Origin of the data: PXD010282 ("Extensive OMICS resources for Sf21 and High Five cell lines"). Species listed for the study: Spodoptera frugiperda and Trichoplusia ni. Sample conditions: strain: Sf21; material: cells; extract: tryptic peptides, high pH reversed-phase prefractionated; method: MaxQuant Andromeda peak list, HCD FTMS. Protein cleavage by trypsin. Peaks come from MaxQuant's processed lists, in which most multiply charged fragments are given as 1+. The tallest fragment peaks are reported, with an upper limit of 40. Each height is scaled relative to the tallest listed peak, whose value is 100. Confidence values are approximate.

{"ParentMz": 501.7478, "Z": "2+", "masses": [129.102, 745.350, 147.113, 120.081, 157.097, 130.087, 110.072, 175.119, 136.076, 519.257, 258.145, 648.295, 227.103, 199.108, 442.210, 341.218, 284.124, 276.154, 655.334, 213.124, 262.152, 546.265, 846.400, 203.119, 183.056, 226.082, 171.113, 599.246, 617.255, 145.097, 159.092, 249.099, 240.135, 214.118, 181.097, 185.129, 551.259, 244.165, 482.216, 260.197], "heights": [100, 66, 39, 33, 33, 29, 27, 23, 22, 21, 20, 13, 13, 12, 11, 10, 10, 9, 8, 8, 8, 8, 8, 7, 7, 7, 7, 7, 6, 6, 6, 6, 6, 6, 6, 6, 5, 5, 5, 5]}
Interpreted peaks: y1 (147.113); y2 (276.154); y4 (519.257); y5 (648.295); y6 (745.350); y7 (846.400); b2 (157.097); b3 (258.145); y1-NH3 (130.087); b3-H2O (240.135); a2 (129.102); internal TP-CO (171.113); internal TP-H2O (181.097); internal TP (199.108); internal PE (227.103); internal PEG (284.124); internal PEGWE (599.246); imm(W) (159.092)
Sequences that fit:
  GVTPEGWEK: 0.99
Mass error: -0.8 ppm
Matched intensity: 64%
Cleavages seen: 6 of 8
Order taken from the database: G1-V2, G6-W7